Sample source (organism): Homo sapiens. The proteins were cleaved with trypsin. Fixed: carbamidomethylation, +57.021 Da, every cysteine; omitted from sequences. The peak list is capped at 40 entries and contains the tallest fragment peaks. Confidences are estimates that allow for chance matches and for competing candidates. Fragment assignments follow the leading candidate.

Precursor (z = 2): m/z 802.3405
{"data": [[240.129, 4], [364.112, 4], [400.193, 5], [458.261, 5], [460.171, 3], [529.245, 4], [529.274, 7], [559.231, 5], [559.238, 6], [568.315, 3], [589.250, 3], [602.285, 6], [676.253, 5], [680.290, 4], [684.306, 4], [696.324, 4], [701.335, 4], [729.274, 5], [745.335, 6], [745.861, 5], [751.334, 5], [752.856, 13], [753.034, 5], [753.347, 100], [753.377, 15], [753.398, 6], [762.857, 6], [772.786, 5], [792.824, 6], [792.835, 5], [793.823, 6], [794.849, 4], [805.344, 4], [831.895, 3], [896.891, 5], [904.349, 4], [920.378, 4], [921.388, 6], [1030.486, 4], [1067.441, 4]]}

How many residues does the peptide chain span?
Residue count: 12.

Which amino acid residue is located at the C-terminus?
That is lysine (K).

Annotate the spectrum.
b3 400.19, y4-H3PO4 458.26, b4 529.25, b9-H3PO4++ 559.23, b11-H3PO4++ 680.29, y5 684.31, y11-H3PO4++ 696.32, y6-H3PO4 701.34, b11++ 729.27, parent-H3PO4++ 753.35, parent-NH3++ 793.82, b6 805.34, b7 920.38

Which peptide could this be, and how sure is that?
NREEFEDQS[Phospho]LEK, probability 0.99

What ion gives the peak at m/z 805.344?
m/z 805.344 is labelled b6, which refers to the first 6 residues (NREEFE), charge 1+.